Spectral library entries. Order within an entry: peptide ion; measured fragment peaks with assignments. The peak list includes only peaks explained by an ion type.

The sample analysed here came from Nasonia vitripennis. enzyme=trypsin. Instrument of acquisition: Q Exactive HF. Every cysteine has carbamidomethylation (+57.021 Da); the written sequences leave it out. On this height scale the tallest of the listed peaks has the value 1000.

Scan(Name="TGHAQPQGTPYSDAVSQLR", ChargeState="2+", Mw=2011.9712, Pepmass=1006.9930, mz_values=[175.118,209.103,266.124,278.123,288.201,296.134,337.160,339.176,349.161,367.171,394.181,416.260,467.234,477.218,478.208,495.229,503.291,592.282,602.360,673.398,702.334,720.338,759.878,777.363,788.421,814.905,860.399,861.385,875.456,878.408,918.956,919.455,927.958,997.985,998.482,1135.572,1236.625,1293.640,1340.579,1404.674,1421.700,1500.742,1501.731,1510.687,1518.752,1628.804,1629.787,1646.807,1717.842], intensity_values=[42,49,12,27,15,244,75,49,13,273,16,17,75,83,47,740,57,18,19,168,15,56,56,31,20,48,52,25,31,91,13,22,96,97,180,314,46,107,26,12,30,50,58,26,1000,18,56,100,99], label=["y1","internal HA","internal GHA","b3-H2O","y2","b3","internal HAQ","a4","b4-H2O","b4","internal GHAQ","y3","a5","b5-H2O","b5-NH3","b5","y4","b6","y5","y6","b7-H2O","b7","y14(2+)","b8","y7","y15-H2O(2+)","b9-H2O","b9-NH3","y8","b9","y17-H2O(2+)","y17-H2O(2+) 13C","y17(2+)","p-H2O(2+)","p-NH3(2+)","y10","y11","y12","b13","y13-NH3","y13","y14-H2O","y14-NH3","b15","y14","y15-H2O","y15-NH3","y15","y16"])
Match confidence: 0.99

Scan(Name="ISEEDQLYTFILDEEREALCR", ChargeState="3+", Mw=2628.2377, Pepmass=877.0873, mz_values=[183.112,189.087,199.180,201.123,217.081,227.175,229.117,233.163,242.149,244.092,261.159,312.154,314.170,346.124,357.176,531.752,645.804,775.882,826.408,907.940,933.464,964.482,1019.499,1019.995,1020.498,1028.510,1062.504,1086.026,1142.031,1150.556,1206.558,1215.072,1250.064,1258.585], intensity_values=[208,104,64,288,163,115,135,63,123,135,51,187,125,100,65,57,104,248,485,1000,119,608,51,173,296,431,162,552,158,419,138,328,100,634], label=["b2-H2O","internal SE-CO","internal IL-CO","b2","internal SE","internal IL","internal LD","internal FI-CO","internal QL","internal DQ","internal FI","b3-H2O","internal EAL","internal SEE","internal DQL","y8(2+)","y10(2+)","y12(2+)","y13(2+)","y14(2+)","y7","y15(2+)","y16-H2O(2+)","y16-NH3(2+)","y16-NH3(2+) 13C","y16(2+)","y8","y17(2+)","y18-NH3(2+)","y18(2+)","y19-NH3(2+)","y19(2+)","y20-NH3(2+)","y20(2+)"])
Match confidence: 0.99

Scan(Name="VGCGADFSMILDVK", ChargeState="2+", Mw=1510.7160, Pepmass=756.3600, mz_values=[120.081,129.102,130.086,133.043,147.112,157.096,246.181,275.080,289.095,289.133,317.126,346.117,361.205,404.122,474.291,587.376,678.322,718.418,805.450,952.518,1067.542,1138.577,1195.599,1412.651], intensity_values=[749,1000,518,909,963,225,586,130,285,154,297,151,400,190,429,256,123,160,524,442,652,246,740,177], label=["immonium F","a2","y1-NH3","immonium C(cam)","y1","b2","y2","internal GCG","internal CGA","a3","b3","internal GCGA","y3","internal CGAD","y4","y5","y12(2+)","y6","y7","y8","y9","y10","y11","y13"])
Match confidence: 0.90

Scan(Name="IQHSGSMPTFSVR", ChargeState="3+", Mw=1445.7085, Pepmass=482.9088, mz_values=[101.071,104.053,110.071,120.081,171.112,175.119,199.107,225.098,242.149,353.697,361.220,369.150,379.207,491.261,508.288,582.301,592.286,594.281,609.335,610.295,688.379,706.388,723.320,741.333], intensity_values=[73,379,466,618,242,343,152,147,70,519,331,110,162,68,723,89,344,92,799,400,568,1000,177,272], label=["immonium Q","immonium M","immonium H","immonium F","internal PT-CO","y1","internal PT","internal HS","b2","y6(2+)","y3","internal HSGS","b3","y4-NH3","y4","a6","b6-H2O","y11-H2O(2+)","y5","b6","y6-H2O","y6","b7-H2O","b7"])
Match confidence: 0.99